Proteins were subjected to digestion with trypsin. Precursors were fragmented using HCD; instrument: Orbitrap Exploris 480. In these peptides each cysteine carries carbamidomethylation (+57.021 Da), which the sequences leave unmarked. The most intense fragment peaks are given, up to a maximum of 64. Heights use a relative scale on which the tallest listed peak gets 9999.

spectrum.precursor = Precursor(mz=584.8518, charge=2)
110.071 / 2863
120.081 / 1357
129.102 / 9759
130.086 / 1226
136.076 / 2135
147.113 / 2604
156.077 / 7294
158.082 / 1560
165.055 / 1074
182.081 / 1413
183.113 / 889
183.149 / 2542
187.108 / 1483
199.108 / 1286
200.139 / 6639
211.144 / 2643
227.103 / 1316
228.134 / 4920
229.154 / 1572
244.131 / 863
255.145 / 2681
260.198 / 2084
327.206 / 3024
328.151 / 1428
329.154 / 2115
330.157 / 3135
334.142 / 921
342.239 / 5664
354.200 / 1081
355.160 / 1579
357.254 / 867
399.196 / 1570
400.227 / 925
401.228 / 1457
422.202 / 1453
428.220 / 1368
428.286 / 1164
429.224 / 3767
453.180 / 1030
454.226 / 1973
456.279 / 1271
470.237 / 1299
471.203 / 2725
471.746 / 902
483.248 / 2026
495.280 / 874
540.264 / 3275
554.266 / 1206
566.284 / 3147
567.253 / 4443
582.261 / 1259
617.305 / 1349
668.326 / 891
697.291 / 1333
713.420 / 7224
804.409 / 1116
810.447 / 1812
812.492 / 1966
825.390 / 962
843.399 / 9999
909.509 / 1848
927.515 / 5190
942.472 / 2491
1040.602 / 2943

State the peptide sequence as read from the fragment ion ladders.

The precursor's neutral mass is 1167.689 Da, given m/z 584.8518 and charge 2+.

y series (read from the C-terminus; start 19.018, water plus a proton):
y1 147.113: +128.095 = K
y2 260.198: +113.085 = L/I
y(n) 713.420: +453.222 = an unread stretch
y(n) 812.492: +99.072 = V
y(n) 927.515: +115.023 = D
y(n) 1040.602: +113.087 = L/I
End of the y ladder to MH+: 128.09 = K

The b series is read from the N-terminus and starts from a proton (1.007):
b(n) 456.279: +455.272 = an unread stretch
b(n) 810.447: +354.168 = an unread stretch
b(n) 909.509: +99.062 = V
Last b ion to whole peptide (MH+, less water): 241.18 = a gap that fits K + L/I (order open)

What the steps support is KLDV[gap 354.168]VLK; they leave the rest open. Each L may be isoleucine.

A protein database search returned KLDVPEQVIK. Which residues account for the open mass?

354.168: PEQ, 354.154 by calculation
Its calculated mass is 1167.686 Da, and the precursor gives 1167.689.

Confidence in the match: 99%
Ions assigned:
- y1-H2O, 129.102
- y6, 713.420
- y3-NH3, 342.239
- y8, 927.515
- y9, 1040.602
- y1, 147.113
- y2, 260.198
- y7, 812.492
- b8, 909.509
- b7, 810.447
- internal PEQ, 355.160
- b4, 456.279
- y1-NH3, 130.086
- a4, 428.286